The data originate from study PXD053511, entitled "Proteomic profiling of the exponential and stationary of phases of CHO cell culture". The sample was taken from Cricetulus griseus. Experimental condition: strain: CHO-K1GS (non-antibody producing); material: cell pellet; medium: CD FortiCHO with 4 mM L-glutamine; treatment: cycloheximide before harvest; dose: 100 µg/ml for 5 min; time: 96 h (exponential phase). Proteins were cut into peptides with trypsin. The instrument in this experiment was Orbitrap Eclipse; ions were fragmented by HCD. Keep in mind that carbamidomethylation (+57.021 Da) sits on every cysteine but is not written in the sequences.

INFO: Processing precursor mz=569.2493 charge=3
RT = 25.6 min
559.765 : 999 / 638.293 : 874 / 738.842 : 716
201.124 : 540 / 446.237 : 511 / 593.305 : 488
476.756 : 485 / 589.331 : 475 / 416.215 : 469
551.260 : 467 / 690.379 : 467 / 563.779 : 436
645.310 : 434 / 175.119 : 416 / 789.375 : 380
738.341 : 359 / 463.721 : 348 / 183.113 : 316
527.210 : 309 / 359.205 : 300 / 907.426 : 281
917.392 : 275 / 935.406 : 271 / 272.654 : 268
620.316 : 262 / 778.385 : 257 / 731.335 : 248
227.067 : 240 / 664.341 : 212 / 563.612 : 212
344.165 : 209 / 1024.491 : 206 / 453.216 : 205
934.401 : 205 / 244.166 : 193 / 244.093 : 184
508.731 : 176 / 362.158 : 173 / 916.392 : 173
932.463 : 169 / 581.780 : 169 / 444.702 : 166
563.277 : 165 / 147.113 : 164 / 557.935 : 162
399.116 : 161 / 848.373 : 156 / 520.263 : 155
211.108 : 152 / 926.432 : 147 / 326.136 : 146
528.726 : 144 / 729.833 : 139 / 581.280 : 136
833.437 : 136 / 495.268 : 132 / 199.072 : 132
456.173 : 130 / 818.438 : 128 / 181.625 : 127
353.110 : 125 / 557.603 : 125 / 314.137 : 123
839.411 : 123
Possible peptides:
1. EDGDYSLHSSAQPGDK (firm)
Chemical formula: C70H104N20O30
Mass error: +2.0 ppm
Cleavages seen: 8 of 15
Peak identities: 147.11: y1, 227.07: b2-18, 399.12: b4-18, 416.22: y4, 463.72: y9(2+), 520.26: y10(2+), 563.78: y11(2+), 645.31: y12(2+), 731.34: y14(2+), 789.38: y8, 926.43: y9